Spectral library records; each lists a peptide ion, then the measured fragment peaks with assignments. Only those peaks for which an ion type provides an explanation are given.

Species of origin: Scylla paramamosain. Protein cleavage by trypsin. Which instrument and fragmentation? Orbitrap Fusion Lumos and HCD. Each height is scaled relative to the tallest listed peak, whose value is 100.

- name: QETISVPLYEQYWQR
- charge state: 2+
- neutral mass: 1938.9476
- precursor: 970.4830
  101.071 = 23 a1
  102.055 = 12 imm(E)
  136.076 = 61 imm(Y)
  158.092 = 14 y1-NH3
  159.092 = 27 imm(W)
  175.119 = 94 y1
  230.114 = 33 a2
  240.098 = 58 b2-H2O
  241.082 = 46 b2-NH3
  258.108 = 64 b2
  284.160 = 35 SVP internal
  286.151 = 16 y2-NH3
  303.177 = 14 y2
  341.145 = 77 b3-H2O
  342.130 = 34 b3-NH3
  359.156 = 36 b3
  374.207 = 34 PLY internal
  403.161 = 10 YEQ-H2O internal
  421.172 = 36 YEQ internal
  478.209 = 11 QYW internal
  489.255 = 16 y3
  503.250 = 37 PLYE internal
  631.307 = 30 PLYEQ internal
  652.321 = 10 y4
  780.377 = 31 y5
  794.371 = 15 PLYEQY internal
  909.421 = 18 y6
  1072.487 = 17 y7
  1073.485 = 22 y7 isotope
  1265.600 = 12 y9-NH3
  1282.621 = 100 y9
  1468.723 = 13 y11
Posterior probability: 99%

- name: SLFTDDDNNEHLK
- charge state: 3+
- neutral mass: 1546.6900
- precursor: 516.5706
  102.055 = 14 imm(E)
  110.071 = 100 imm(H)
  120.081 = 73 imm(F)
  129.102 = 43 y1-H2O
  130.086 = 11 y1-NH3
  147.113 = 17 y1
  173.128 = 78 a2
  183.113 = 6 b2-H2O
  201.123 = 24 b2
  260.197 = 6 y2
  869.409 = 6 y7
  984.437 = 6 y8
  1099.466 = 9 y9
Posterior probability: 99%

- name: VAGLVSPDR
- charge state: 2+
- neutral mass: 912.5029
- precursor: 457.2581
  101.071 = 4 AG-CO internal
  112.087 = 6 imm(R-NH3)
  129.066 = 3 AG internal
  143.118 = 66 a2
  157.097 = 6 SP-CO internal
  158.092 = 13 y1-NH3
  171.113 = 51 b2
  175.119 = 100 y1
  185.092 = 7 SP internal
  187.108 = 5 VS internal
  200.139 = 4 a3
  213.087 = 10 PD internal
  228.134 = 47 b3
  242.150 = 10 AGL internal
  270.181 = 6 GLV internal
  273.119 = 7 y2-NH3
  300.119 = 4 SPD internal
  313.223 = 14 a4
  341.218 = 4 b4
  370.172 = 39 y3-NH3
  387.199 = 17 y3
  474.230 = 62 y4
  555.288 = 6 y5-H2O
  573.298 = 68 y5
  686.382 = 12 y6
  743.403 = 88 y7
  814.441 = 53 y8
Posterior probability: 99%

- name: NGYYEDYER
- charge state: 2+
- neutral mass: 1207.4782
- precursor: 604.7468
  102.055 = 2 imm(E)
  112.087 = 2 imm(R-NH3)
  136.076 = 20 imm(Y)
  144.077 = 3 a2
  158.092 = 4 y1-NH3
  172.072 = 5 b2
  175.119 = 31 y1
  286.151 = 4 y2-H2O
  287.135 = 6 y2-NH3
  304.161 = 100 y2
  318.108 = 2 b3-NH3
  335.135 = 4 b3
  408.139 = 3 YED internal
  467.224 = 8 y3
  582.251 = 6 y4
  693.283 = 2 y5-H2O
  711.293 = 7 y5
  874.356 = 12 y6
  1037.420 = 3 y7
Posterior probability: 99%

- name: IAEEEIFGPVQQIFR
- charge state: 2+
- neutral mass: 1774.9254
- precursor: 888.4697
  101.071 = 5 imm(Q)
  102.055 = 11 imm(E)
  120.081 = 26 imm(F)
  127.087 = 9 GP-CO internal
  155.081 = 8 GP internal
  157.134 = 15 a2
  158.092 = 6 y1-NH3
  169.133 = 11 PV-CO internal
  173.092 = 9 AE-CO internal
  175.119 = 26 y1
  185.128 = 28 b2
  197.128 = 12 PV internal
  201.087 = 25 AE internal
  215.139 = 8 EI-CO internal
  231.097 = 10 EE-CO internal
  233.165 = 6 IF-CO internal
  241.082 = 22 EE-H2O internal
  243.134 = 8 EI internal
  254.150 = 5 GPV internal
  257.124 = 8 QQ internal
  259.092 = 36 EE internal
  261.160 = 5 IF internal
  305.161 = 8 y2-NH3
  314.171 = 9 b3
  322.187 = 11 y2
  325.187 = 16 PVQ internal
  330.130 = 15 AEE internal
  354.165 = 8 EEI-H2O internal
  370.124 = 10 EEE-H2O internal
  370.209 = 4 QQI internal
  372.176 = 8 EEI internal
  382.208 = 6 GPVQ internal
  388.135 = 15 EEE internal
  401.218 = 5 FGPV internal
  435.272 = 6 y3
  443.212 = 7 b4
  453.245 = 8 PVQQ internal
  459.171 = 13 AEEE internal
  544.260 = 4 a5
  546.301 = 4 y9^2
  563.330 = 8 y4
  572.254 = 4 b5
  674.362 = 4 y5-NH3
  691.388 = 8 y5
  790.456 = 3 y6
  870.485 = 4 y7-NH3
  927.502 = 10 y8-NH3
  944.530 = 81 y8
  1074.573 = 5 y9-NH3
  1091.598 = 100 y9
  1204.682 = 32 y10
  1333.724 = 14 y11
  1462.768 = 7 y12
  1591.805 = 4 y13
Posterior probability: 99%

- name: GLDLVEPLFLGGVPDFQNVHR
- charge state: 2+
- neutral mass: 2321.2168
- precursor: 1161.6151
  101.071 = 10 imm(Q)
  102.055 = 12 imm(E)
  110.071 = 77 imm(H)
  120.081 = 75 imm(F)
  143.118 = 31 a2
  158.092 = 16 y1-NH3
  171.113 = 33 b2
  175.119 = 97 y1
  228.134 = 13 LGG internal
  254.150 = 12 GVP internal
  286.140 = 100 b3
  295.152 = 14 y2-NH3
  312.156 = 14 VPD internal
  312.178 = 15 y2
  340.186 = 14 EPL internal
  358.212 = 24 PLF internal
  488.214 = 12 PDFQ internal
  508.261 = 13 y4-NH3
  602.256 = 19 PDFQN internal
  701.324 = 17 PDFQNV internal
  783.389 = 13 y6-NH3
  800.415 = 94 y6
  995.464 = 11 y8-NH3
  1012.495 = 64 y8
  1168.588 = 13 y10
  1225.608 = 56 y11
  1338.692 = 31 y12
  1485.760 = 15 y13
  1695.896 = 40 y15
Posterior probability: 99%